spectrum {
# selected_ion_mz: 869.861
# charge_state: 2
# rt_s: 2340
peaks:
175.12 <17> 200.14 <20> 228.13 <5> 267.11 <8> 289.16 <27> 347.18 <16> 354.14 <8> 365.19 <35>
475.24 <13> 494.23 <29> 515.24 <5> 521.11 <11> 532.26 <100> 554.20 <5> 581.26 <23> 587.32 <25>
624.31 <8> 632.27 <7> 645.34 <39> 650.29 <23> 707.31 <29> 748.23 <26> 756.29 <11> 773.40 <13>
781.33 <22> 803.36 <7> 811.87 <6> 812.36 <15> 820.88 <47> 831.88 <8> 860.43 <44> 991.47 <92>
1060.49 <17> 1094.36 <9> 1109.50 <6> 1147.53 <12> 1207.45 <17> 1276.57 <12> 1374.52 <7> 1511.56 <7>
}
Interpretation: NIHESC(+47.98)M(+15.99)SQIGWNR (0.90)
Modified residues: trioxidation on C6 and oxidation on M7; Calculated mass: 1737.7199 Da; Explained intensity: 48%; Source protein: Glucose-6-phosphate 1-dehydrogenase (G6PD, P11413); Species: Homo sapiens; Observed mass: 1737.707 Da; Order taken from the database: N1-I2, C6-M7
Assigned peaks: 175.12 -> y1, 200.14 -> a2, 228.13 -> b2, 267.11 -> internal HE, 289.16 -> y2, 347.18 -> b3-18, 354.14 -> internal HES, 365.19 -> b3, 475.24 -> y3, 494.23 -> b4, 515.24 -> y4-17, 532.26 -> y4, 581.26 -> b5, 645.34 -> y5, 773.40 -> y6, 860.43 -> y7

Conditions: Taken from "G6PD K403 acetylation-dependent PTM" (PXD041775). The analysed material came from Homo sapiens. Sample conditions: strain: HEK293T; material: immunoprecipitated Flag-tagged G6PD (gel band); extract: anti-Flag immunoprecipitation, in-gel tryptic digest. Proteins were digested with trypsin. Instrument: Q Exactive, HCD.